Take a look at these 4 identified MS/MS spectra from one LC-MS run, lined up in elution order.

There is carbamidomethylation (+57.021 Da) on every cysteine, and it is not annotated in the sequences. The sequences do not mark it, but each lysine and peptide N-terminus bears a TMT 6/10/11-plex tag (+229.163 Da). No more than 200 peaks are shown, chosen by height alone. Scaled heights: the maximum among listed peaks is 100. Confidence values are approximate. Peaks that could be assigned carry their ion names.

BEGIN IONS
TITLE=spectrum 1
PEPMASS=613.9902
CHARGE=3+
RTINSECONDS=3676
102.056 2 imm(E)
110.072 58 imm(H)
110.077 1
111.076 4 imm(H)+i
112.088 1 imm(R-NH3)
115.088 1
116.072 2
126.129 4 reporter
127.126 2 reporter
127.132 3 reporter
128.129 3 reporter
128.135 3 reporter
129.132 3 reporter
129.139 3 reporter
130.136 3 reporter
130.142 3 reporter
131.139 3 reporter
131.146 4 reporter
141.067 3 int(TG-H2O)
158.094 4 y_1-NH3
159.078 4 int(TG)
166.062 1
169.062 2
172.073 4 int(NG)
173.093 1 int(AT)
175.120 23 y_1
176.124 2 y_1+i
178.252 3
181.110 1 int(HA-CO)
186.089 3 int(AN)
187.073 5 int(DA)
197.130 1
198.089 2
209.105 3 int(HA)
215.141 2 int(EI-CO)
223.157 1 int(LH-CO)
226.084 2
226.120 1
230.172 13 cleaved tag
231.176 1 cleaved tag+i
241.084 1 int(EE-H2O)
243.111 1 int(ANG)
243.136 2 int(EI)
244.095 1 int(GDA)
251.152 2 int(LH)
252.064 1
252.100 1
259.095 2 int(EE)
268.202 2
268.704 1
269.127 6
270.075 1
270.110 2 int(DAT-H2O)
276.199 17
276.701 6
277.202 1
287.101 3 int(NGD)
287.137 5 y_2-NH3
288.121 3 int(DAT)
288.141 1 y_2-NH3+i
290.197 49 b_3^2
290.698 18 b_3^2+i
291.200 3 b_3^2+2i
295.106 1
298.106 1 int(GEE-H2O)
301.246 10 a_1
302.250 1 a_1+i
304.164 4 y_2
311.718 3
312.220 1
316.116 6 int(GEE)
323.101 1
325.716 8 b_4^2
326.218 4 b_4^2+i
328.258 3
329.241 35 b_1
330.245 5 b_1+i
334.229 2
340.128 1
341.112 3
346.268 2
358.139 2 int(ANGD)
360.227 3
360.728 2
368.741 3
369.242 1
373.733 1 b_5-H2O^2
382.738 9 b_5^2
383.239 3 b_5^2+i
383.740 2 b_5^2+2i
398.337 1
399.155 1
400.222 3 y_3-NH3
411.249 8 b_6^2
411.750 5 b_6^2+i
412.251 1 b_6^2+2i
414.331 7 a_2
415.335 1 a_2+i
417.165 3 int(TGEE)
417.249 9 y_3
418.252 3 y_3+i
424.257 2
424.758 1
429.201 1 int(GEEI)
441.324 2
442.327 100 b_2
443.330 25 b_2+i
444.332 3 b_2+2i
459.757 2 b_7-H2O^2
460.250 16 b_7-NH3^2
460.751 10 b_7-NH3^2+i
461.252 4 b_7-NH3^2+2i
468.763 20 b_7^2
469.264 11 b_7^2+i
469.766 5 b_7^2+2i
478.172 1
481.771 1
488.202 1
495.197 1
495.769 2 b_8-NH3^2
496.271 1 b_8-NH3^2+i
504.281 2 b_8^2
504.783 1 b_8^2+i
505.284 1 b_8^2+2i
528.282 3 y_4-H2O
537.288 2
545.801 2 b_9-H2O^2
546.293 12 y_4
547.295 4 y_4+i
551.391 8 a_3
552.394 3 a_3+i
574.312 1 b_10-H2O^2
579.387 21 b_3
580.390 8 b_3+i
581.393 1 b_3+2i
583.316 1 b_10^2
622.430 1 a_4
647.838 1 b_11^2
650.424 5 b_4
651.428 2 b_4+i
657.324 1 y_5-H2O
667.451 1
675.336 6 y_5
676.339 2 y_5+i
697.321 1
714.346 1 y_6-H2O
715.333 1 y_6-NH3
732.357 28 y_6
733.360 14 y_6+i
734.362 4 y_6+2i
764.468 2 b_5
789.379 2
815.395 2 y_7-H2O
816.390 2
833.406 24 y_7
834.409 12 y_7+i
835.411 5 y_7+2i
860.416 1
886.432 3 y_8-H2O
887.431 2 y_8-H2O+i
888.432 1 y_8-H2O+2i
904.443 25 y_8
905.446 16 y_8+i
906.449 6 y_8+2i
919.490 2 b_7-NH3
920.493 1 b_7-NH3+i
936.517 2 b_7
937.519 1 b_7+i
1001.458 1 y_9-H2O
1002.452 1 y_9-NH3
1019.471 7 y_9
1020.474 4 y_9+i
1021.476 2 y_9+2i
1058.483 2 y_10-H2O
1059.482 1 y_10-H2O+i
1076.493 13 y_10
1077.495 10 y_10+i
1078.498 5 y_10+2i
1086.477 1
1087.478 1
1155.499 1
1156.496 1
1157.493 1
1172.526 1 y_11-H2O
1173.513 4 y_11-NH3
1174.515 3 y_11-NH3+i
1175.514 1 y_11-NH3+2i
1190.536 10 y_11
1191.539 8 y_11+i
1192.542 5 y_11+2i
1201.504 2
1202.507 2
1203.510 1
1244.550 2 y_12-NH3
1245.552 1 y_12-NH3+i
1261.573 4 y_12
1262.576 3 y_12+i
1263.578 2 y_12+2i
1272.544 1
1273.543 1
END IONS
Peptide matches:
1) VLHANGDATGEEIER - firm, 99%
Error: +8.8 ppm | Protein's organism: Desulfitobacterium hafniense | Order taken from the database: none

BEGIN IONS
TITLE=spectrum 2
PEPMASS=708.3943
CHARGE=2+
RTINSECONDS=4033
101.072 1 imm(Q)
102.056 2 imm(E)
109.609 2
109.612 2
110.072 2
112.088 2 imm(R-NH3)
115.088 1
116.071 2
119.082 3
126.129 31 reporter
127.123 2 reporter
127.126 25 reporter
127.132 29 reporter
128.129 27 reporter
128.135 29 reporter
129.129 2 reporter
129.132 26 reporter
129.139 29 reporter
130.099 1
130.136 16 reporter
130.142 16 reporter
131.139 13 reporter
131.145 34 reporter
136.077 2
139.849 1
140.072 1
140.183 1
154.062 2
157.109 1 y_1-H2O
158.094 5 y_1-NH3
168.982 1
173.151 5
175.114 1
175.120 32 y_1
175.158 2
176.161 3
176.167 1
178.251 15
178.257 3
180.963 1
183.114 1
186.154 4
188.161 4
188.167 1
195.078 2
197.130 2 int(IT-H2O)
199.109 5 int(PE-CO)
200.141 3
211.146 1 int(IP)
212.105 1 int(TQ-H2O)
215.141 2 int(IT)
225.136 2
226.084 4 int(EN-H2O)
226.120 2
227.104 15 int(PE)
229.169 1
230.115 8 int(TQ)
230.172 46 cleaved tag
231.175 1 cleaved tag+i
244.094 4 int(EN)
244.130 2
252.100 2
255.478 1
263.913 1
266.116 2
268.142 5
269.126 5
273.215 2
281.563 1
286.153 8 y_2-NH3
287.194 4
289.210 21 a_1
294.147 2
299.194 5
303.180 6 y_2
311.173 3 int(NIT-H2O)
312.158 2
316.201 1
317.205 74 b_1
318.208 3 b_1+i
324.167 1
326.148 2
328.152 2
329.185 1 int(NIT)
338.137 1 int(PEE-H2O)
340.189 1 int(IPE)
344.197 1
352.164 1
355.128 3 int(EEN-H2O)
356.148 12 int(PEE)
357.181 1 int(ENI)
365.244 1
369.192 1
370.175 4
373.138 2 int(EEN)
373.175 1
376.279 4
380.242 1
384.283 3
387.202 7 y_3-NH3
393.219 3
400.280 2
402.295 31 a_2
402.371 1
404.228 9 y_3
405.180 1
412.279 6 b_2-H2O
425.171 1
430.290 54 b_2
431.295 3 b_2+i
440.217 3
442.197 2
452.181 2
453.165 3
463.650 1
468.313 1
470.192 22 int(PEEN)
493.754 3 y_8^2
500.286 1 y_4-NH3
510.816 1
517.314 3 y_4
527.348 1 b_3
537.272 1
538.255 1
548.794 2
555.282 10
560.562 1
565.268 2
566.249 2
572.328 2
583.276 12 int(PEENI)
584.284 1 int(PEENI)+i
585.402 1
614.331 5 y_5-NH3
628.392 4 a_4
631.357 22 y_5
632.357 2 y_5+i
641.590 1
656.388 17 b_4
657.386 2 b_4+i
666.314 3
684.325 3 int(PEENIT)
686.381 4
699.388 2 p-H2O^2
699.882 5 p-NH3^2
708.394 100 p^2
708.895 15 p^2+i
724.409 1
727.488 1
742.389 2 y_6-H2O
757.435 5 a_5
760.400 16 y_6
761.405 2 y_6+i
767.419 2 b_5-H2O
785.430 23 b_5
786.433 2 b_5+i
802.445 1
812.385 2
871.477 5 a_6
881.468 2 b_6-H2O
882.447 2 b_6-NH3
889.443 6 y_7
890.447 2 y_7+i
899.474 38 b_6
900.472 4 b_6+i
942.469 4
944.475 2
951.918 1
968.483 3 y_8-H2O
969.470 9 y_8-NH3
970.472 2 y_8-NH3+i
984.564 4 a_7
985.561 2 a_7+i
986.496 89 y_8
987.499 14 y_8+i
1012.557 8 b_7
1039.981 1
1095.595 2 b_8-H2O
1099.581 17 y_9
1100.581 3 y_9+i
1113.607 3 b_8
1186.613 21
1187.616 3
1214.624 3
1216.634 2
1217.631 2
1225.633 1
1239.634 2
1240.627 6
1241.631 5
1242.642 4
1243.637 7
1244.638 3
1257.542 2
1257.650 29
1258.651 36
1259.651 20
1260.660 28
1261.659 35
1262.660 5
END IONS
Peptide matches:
1) SIPEENITQR - firm, 99%
Error: +8.6 ppm | Protein's organism: Desulfitobacterium hafniense | Order taken from the database: none

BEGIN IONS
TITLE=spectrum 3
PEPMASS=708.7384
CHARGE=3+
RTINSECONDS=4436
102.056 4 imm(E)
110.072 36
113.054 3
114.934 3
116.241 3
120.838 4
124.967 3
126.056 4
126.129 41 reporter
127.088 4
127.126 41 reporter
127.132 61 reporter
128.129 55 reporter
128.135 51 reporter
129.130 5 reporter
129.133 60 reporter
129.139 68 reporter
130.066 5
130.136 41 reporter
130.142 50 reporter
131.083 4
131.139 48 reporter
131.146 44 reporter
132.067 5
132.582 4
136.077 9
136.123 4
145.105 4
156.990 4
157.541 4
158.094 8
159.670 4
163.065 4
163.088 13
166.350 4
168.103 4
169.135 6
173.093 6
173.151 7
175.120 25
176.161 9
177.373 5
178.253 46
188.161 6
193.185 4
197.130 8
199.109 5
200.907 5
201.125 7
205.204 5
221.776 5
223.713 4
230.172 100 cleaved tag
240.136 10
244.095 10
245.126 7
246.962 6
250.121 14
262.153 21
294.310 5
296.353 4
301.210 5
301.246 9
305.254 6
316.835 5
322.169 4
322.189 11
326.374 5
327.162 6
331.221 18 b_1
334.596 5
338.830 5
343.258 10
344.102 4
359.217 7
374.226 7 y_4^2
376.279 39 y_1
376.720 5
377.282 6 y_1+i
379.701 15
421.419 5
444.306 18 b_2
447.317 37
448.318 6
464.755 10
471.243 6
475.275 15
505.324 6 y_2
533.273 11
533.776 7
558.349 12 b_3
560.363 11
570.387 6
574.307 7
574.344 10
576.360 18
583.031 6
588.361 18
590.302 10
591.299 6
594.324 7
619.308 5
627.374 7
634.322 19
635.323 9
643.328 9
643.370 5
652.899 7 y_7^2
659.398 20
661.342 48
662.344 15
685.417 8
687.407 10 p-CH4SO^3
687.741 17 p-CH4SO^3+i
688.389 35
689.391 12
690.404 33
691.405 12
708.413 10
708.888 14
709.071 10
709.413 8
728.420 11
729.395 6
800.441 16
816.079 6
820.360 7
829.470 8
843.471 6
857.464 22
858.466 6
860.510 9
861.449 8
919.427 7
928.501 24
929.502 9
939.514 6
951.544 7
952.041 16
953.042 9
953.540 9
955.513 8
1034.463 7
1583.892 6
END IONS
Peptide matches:
1) TLNM(ox)DEAKLEEK - good, 90%
Error: +8.5 ppm | Protein's organism: Desulfitobacterium hafniense | Order taken from the database: M4-D5, E6-K8, L9-E10

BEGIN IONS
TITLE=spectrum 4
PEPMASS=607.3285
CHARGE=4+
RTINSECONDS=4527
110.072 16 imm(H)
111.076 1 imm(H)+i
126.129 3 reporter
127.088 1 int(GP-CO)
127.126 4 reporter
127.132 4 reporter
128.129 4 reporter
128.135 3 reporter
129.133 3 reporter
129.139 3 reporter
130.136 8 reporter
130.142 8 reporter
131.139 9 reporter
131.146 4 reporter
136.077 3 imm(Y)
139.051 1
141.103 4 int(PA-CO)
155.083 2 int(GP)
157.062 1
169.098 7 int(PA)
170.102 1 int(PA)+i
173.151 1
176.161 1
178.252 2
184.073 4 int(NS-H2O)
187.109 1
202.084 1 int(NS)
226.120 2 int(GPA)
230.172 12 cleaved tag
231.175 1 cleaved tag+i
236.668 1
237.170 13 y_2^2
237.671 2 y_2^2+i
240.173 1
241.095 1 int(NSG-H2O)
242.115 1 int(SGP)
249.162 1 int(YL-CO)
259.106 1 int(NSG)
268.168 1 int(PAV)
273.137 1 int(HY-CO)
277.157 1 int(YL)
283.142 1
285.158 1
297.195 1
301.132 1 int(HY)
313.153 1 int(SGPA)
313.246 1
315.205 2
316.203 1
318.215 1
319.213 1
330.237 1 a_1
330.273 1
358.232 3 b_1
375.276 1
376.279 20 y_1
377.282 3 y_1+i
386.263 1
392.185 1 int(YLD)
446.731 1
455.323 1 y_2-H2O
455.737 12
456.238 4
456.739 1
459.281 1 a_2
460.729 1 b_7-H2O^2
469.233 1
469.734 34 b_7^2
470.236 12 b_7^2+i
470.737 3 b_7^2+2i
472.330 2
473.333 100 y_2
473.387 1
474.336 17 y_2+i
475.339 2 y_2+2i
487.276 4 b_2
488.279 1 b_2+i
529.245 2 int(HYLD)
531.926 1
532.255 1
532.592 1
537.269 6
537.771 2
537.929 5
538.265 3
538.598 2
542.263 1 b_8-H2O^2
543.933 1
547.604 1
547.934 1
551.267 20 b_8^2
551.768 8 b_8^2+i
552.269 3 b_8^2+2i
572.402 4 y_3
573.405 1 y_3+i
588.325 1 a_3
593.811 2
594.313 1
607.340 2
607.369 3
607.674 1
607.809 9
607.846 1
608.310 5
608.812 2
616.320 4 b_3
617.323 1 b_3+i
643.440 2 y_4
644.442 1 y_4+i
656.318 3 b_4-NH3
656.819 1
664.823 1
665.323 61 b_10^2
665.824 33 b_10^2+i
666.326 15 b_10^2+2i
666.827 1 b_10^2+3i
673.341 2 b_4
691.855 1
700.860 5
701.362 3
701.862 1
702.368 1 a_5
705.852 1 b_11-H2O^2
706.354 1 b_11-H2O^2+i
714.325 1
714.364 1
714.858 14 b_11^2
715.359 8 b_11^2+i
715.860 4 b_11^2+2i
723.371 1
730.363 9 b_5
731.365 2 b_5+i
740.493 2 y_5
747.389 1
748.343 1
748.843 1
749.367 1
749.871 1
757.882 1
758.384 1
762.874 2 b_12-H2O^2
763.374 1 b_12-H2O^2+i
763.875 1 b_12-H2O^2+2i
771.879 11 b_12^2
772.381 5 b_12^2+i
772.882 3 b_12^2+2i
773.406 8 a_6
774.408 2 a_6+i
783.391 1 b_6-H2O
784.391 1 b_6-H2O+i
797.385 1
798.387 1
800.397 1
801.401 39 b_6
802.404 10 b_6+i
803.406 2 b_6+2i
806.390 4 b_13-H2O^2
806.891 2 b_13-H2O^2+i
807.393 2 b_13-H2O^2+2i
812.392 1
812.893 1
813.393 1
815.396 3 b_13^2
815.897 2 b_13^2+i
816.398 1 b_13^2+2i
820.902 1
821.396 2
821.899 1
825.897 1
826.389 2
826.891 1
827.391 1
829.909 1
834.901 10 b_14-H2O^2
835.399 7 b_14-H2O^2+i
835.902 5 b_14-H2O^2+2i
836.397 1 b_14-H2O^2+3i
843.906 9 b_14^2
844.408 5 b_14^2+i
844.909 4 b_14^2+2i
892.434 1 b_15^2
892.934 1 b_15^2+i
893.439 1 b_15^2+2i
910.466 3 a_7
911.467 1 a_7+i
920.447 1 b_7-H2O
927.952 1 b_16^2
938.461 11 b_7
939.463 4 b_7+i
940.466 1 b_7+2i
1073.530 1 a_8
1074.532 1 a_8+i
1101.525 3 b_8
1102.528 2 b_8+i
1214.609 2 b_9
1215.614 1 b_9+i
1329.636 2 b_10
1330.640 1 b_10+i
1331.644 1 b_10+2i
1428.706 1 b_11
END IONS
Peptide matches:
1) QEEGGAHYLDVNSGPAVPK - firm, 99%
Error: +8.5 ppm | Protein's organism: Desulfitobacterium hafniense | Order taken from the database: none

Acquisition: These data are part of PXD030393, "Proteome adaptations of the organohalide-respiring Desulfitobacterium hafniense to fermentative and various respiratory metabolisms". Source organism: Desulfitobacterium hafniense DCB-2. Experimental condition: strain: DCB-2; material: cells; extract: OFF-Gel peptide fraction; fraction: 02. The peptides result from digestion with trypsin. Run on Orbitrap Fusion Lumos, fragmented with HCD.